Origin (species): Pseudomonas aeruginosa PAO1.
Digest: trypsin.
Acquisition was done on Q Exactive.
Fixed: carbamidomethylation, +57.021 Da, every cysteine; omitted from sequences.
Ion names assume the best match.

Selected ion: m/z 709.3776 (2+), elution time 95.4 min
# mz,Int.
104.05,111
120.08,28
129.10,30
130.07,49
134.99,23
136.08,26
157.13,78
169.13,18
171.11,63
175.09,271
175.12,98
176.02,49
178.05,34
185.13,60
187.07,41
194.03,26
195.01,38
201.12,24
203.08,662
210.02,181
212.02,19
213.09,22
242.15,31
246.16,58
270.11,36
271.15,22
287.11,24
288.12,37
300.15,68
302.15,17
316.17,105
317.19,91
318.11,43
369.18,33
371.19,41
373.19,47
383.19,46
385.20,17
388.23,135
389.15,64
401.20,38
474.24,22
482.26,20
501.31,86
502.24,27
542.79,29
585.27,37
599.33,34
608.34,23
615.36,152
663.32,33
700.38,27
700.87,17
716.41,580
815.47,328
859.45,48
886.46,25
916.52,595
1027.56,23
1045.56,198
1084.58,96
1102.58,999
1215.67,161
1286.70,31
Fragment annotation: 175.12 [y1 +R], 246.16 [y2 +A], 317.19 [y3 +A], 388.23 [y4 +A], 501.31 [y5 +L], 615.36 [y6 +N], 716.41 [y7 +T], 815.47 [y8 +V], 916.52 [y9 +T], 1045.56 [y10 +E], 1102.58 [y11 +G], 1215.67 [y12 +I], 608.34 [y12++], 1286.70 [y13 +A], 203.08 [b2 +MA], 316.17 [b3 +I], 373.19 [b4 +G], 502.24 [b5 +E], 1027.56 [y10-H2O], 1084.58 [y11-H2O], 542.79 [y11-H2O++], 599.33 [y12-H2O++], 585.27 [b6-H2O], 175.09 [a2], 474.24 [a5], 157.13 [int. AI-CO], 171.11 [int. IG], 185.13 [int. AI], 187.07 [int. GE], 201.12 [int. TV], 242.15 [int. AIG], 270.11 [int. GET-H2O], 288.12 [int. GET], 300.15 [int. IGE], 371.19 [int. AIGE], 401.20 [int. IGET], 104.05 [immonium M]
Best match: MAIGETVTNLAAAR, 99%
Mods: none | Elemental formula: C59H104N18O20S | Calculated monoisotopic mass: 1416.7395 Da | Cleavages seen: 13 of 13 | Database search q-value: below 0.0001 | Protein: Phosphoribosylformylglycinamidine synthase (purL, Q9HXN2) | Protein's organism: Pseudomonas aeruginosa | Neutral mass: 1416.741 Da | Residues whose order the peaks leave open: none